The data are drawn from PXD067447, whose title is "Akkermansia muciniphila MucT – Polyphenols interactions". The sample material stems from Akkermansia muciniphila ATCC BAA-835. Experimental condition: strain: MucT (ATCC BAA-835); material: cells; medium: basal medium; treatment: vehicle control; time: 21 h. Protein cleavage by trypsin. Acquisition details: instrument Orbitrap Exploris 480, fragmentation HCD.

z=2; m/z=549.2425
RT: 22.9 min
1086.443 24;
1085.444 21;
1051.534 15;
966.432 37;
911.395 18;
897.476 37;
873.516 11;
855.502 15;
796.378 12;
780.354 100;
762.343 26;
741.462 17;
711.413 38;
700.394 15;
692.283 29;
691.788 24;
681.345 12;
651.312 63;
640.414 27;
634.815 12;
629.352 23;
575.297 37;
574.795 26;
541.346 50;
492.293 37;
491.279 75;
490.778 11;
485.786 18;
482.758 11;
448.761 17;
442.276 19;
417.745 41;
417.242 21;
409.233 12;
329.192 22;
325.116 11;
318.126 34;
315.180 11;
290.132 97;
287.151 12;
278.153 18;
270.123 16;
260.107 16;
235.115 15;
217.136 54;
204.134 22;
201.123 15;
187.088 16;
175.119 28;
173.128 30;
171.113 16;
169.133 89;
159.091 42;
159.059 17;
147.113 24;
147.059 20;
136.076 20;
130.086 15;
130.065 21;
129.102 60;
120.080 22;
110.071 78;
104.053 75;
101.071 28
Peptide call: MWEGSCSIGK
Match probability: 0.99
Competing matches: none in contention
Mods: none; Molecular formula: C46H72N12O15S2; Theoretical neutral mass: 1096.4682 Da; Error: +2.1 ppm; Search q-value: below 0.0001; Source protein: oligopeptidase A (Amuc_2167, B2UPU6); Organism: Akkermansia muciniphila; Precursor neutral mass: 1096.470 Da
Annotated peaks:
y8: 780.354
a2: 290.132
M immonium: 104.053
y7: 651.312
y1-H2O: 129.102
W immonium: 159.091
y9: 966.432
b2: 318.126
y8-H2O: 762.343
y1: 147.113
y2: 204.134
y1-NH3: 130.086
Likely co-fragmented peptide: LGANTVVLPGR [z=2] - b2 171.113, y1 175.119, y3 329.192, y4 442.276, y5 541.346, y6 640.414, y7 741.462, y8 855.502